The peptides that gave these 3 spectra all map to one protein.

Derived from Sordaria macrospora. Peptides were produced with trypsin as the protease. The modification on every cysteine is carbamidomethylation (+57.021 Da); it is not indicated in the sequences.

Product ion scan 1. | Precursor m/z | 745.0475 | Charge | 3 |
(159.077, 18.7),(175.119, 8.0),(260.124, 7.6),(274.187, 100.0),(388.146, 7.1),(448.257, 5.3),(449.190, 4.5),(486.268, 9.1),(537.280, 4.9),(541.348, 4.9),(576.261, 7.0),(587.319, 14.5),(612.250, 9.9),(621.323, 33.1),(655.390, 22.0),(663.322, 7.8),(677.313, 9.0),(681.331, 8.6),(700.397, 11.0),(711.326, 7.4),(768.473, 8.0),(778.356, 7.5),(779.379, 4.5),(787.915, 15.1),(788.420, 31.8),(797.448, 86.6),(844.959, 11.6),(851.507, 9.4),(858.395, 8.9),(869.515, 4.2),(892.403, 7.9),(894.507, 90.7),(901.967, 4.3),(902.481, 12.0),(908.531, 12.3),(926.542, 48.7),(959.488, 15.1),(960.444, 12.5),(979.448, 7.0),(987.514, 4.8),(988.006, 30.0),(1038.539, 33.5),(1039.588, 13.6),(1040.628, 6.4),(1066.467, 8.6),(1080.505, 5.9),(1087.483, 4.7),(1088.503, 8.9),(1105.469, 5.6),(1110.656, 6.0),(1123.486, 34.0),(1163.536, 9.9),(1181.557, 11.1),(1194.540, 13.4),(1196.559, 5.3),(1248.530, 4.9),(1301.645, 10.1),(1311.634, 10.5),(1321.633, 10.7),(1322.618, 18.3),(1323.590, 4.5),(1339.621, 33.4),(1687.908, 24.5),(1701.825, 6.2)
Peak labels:
m/z 159.077: b2
m/z 175.119: y1
m/z 260.124: b3
m/z 274.187: y2
m/z 388.146: int. TGND
m/z 486.268: y4
m/z 537.280: int. PRPAD
m/z 587.319: y5
m/z 621.323: int. PPITPD
m/z 700.397: y6
m/z 787.915: y15 2+
m/z 797.448: y7
m/z 894.507: y8
m/z 901.967: y17 2+
m/z 987.514: y19 2+
m/z 1311.634: a14
m/z 1339.621: b14
m/z 1687.908: y16
Candidate peptides:
* SATGNDLPRPADGSPPITPDVR (almost certain)
Probably mixed in: RATLVNLTGLAGSSNTTGDEQK (3+, m/z 745.05): b5 541.348, y5 576.261, b6 655.390, y6 677.313, b7 768.473, y7 778.356, b8 869.515, y8 892.403, b9 926.542, y10 1066.467, b11 1110.656, y11 1123.486

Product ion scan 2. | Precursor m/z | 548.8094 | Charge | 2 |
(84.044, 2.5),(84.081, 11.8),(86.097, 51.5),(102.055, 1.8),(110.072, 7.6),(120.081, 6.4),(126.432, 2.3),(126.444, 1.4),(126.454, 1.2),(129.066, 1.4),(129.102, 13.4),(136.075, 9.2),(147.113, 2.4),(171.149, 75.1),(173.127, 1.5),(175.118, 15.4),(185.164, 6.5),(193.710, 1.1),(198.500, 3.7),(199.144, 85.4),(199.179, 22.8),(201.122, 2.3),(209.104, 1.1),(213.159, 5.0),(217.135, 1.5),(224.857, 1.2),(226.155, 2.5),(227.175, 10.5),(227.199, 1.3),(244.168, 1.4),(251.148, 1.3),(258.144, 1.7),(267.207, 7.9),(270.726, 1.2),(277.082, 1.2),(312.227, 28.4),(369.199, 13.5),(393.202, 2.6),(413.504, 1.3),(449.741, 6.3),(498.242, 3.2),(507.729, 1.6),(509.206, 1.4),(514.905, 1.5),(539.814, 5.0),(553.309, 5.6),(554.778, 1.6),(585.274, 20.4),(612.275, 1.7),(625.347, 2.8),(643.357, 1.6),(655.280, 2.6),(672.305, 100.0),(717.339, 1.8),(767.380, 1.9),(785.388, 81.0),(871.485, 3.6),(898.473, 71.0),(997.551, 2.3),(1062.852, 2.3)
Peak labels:
m/z 84.044: E-H2O immonium
m/z 86.097: L/I immonium
m/z 102.055: E immonium
m/z 110.072: H immonium
m/z 171.149: a2
m/z 173.127: int. LS-CO
m/z 175.118: y1
m/z 185.164: int. VI-CO
m/z 199.144: b2
m/z 199.179: int. IL-CO
m/z 201.122: int. LS
m/z 213.159: int. VI
m/z 227.175: int. IL
m/z 312.227: b3
m/z 369.199: y3
m/z 393.202: y7 2+
m/z 449.741: y8 2+
m/z 498.242: y4
m/z 585.274: y5
m/z 655.280: y6-NH3
m/z 672.305: y6
m/z 767.380: y7-H2O
m/z 785.388: y7
m/z 898.473: y8
m/z 997.551: y9
Candidate peptides:
* VVILSSEGHR (almost certain)

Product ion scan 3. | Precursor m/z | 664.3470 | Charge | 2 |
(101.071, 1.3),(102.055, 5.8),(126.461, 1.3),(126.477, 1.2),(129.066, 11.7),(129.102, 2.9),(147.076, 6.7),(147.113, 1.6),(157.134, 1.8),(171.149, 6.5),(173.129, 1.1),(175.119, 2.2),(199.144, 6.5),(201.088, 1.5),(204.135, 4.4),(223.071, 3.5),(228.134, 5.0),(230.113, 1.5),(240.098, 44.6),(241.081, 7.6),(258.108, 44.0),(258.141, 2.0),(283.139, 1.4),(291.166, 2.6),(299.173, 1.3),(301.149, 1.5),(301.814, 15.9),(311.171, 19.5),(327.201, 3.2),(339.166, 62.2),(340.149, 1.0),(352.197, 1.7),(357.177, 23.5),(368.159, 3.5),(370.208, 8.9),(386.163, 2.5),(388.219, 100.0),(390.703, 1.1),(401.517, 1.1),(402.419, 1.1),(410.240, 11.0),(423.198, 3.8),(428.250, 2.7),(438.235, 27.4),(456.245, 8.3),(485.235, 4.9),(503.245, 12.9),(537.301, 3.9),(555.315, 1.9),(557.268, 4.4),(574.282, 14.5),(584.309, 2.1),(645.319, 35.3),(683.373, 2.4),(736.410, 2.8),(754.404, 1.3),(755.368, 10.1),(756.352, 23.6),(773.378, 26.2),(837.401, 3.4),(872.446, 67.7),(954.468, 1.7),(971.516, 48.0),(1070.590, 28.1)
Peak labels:
m/z 101.071: Q immonium
m/z 102.055: a1
m/z 129.102: y1-H2O
m/z 147.113: y1
m/z 171.149: int. VV-CO
m/z 199.144: int. VV
m/z 204.135: y2
m/z 228.134: int. QV
m/z 230.113: a2
m/z 240.098: b2-H2O
m/z 241.081: b2-NH3
m/z 258.108: b2
m/z 291.166: y3
m/z 299.173: int. VQA
m/z 327.201: int. QVV
m/z 339.166: b3-H2O
m/z 340.149: b3-NH3
m/z 357.177: b3
m/z 370.208: y4-H2O
m/z 388.219: y4
m/z 428.250: a4
m/z 438.235: b4-H2O
m/z 456.245: b4
m/z 485.235: y5-H2O
m/z 503.245: y5
m/z 537.301: b5-H2O
m/z 555.315: b5
m/z 574.282: y6
m/z 645.319: y7
m/z 683.373: b6
m/z 754.404: b7
m/z 755.368: y8-H2O
m/z 756.352: y8-NH3
m/z 773.378: y8
m/z 872.446: y9
m/z 971.516: y10
m/z 1070.590: y11
Candidate peptides:
* EQVVVQAADPSGK (almost certain)

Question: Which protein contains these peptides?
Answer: Uncharacterized protein (SMACR_07498, A0A8S8ZW88).

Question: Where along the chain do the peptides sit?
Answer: SATGNDLPRPADGSPPITPDVR (170-191), VVILSSEGHR (192-201), EQVVVQAADPSGK (303-315).

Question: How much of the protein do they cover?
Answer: Coverage: 45 of 362 residues, 12%.